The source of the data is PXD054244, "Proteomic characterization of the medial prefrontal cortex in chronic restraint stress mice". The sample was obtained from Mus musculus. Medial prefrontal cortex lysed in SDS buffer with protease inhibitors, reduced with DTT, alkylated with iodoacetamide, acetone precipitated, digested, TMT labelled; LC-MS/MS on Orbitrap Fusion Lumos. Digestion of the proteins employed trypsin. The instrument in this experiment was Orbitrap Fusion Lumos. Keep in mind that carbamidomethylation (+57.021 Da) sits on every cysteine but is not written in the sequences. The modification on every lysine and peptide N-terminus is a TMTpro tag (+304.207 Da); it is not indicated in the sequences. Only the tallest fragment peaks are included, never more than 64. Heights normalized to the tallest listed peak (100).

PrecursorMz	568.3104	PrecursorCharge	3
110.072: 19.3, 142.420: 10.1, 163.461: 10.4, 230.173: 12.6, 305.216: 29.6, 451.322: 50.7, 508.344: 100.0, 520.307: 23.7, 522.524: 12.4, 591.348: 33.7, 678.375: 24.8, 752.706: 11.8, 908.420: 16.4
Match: SQASDDSSLGK
Reliability: 99%
PTMs: only the fixed ones | Intensity explained: 78% | Cleavages seen: 6 of 10 | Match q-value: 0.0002 | From protein: GATOR1 complex protein DEPDC5 (Depdc5, P61460) | Taxon: Mus musculus | Neutral mass: 1701.909 Da | Residues whose order the peaks leave open: S1-Q2, S7-L9
Annotation:
- 508.34: y2+
- 451.32: y1+
- 591.35: b3+
- 305.22: intact tag
- 678.38: b4+
- 520.31: b2+
- 908.42: b6+